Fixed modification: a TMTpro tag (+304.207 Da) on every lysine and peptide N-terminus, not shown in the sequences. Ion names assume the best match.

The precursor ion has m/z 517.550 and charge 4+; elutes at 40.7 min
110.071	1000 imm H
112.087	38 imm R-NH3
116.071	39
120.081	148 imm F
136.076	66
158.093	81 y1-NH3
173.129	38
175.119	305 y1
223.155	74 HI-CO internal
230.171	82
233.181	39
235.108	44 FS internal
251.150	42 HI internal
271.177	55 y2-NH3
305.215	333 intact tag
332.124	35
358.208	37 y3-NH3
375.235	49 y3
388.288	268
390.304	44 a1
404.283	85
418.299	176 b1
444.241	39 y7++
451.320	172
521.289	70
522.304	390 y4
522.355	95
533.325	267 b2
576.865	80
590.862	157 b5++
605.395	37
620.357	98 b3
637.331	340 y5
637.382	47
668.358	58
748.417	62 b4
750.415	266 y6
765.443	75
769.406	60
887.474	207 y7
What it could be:
#1 LDSQKHIDFSLR, probability 99%
Chemical formula: C80[13C]14H153N21[15N]4O26; Theoretical neutral mass: 2066.1770 Da; Bond coverage: 10 of 11; Protein: Small ribosomal subunit protein uS4 (RPS9, P46781); Organism: Homo sapiens; Neutral mass: 2066.171 Da; Order not fixed by the main ion series: S10-L11

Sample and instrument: The sample originates from Homo sapiens. Sample conditions: strain: LNCaP; material: nuclear lysate. Digest: trypsin. The spectra come from Orbitrap Exploris 480, and fragmentation was by HCD.